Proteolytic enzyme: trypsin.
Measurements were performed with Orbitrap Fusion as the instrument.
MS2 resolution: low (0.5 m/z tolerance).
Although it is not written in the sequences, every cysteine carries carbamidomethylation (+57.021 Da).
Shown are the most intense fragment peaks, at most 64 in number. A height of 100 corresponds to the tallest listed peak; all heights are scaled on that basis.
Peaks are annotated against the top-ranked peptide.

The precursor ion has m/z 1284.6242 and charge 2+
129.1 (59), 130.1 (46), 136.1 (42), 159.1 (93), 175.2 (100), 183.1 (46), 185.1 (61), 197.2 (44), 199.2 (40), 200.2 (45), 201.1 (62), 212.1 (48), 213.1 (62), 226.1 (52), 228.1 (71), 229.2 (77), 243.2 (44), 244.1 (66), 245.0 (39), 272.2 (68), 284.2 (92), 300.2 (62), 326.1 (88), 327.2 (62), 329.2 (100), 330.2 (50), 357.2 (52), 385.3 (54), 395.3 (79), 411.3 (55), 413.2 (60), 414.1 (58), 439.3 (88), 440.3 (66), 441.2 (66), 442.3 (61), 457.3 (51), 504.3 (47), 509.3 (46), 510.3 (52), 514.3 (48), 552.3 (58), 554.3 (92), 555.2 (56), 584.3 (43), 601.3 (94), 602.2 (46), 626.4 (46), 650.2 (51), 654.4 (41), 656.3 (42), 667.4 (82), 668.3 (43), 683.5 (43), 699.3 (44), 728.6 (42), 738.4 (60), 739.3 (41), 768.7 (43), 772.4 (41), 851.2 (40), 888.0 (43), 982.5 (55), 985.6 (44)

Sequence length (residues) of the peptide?
23 amino acid residues.

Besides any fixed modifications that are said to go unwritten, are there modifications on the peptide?
No.

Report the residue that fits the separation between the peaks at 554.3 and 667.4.
gap=113.1; residue=leucine or isoleucine (L/I); residue mass=113.1

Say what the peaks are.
{"175.2": "y1 +R", "329.2": "y3 +PG", "601.3": "y6 +GNT", "985.6": "y10", "213.1": "b2 +DP", "441.2": "b4 +NN", "554.3": "b5 +L", "667.4": "b6 +L", "738.4": "b7 +A", "982.5": "b9 +ML", "185.1": "a2", "159.1": "immonium W", "602.2": "y6+i", "668.3": "b6+i"}

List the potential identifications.
  DPNNLLAMLWTWQNGNVGNTPGR | very strong, 98%

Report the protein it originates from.
Homoserine O-acetyltransferase (MSMEI_6590, I7GG46), residues 261 to 283 (not unique: other genes encoding it, 1).

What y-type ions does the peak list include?
y1, y3, y6 and y10.